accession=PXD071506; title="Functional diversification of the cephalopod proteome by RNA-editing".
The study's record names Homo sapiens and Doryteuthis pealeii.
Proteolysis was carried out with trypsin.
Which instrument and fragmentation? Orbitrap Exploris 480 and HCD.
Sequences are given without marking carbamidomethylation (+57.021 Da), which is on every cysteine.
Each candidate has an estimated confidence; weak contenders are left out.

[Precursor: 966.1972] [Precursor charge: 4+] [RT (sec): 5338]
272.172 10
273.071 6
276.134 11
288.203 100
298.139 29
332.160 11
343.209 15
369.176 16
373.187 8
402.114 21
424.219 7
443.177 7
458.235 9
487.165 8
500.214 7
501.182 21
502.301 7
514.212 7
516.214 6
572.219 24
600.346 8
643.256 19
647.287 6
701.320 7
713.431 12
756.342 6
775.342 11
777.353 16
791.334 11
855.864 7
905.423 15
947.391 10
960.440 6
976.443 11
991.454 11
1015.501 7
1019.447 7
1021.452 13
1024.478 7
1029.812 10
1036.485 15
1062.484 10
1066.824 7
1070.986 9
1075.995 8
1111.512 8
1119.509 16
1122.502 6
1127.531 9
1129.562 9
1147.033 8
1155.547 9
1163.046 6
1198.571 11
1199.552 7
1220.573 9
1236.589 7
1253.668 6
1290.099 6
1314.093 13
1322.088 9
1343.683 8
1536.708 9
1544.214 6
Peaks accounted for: 288.203 [y2 +IR] | 502.301 [y4 +VD] | 777.353 [y6 +CD] | 1036.485 [y8 +MK] | 1236.589 [y10 +SI] | 991.454 [y16++] | 1155.547 [y20++] | 1322.088 [y23++ +GM[Oxidation]E] | 1544.214 [y27++] | 1029.812 [y27+++] | 298.139 [b3 +APE] | 369.176 [b4 +A] | 500.214 [b5 +M] | 647.287 [b6 +F] | 775.342 [b7 +Q] | 1147.033 [y20-NH3++] | 1290.099 [y23-CH4SO++] | 332.160 [internal PSF] | 373.187 [internal FQP]
Assignment: APEAMFQPSFLGM[Oxidation]ESAGIHETTYNSIMKCDVDIR
Estimated confidence: fairly high
Alternatives: -
Formula: C166H257N43O55S4 | Intensity explained: 40% | Bonds covered: 13 of 33 | Source protein: Actin (Q9NC39) | Position in protein: 168-201 | Observed mass: 3860.760 Da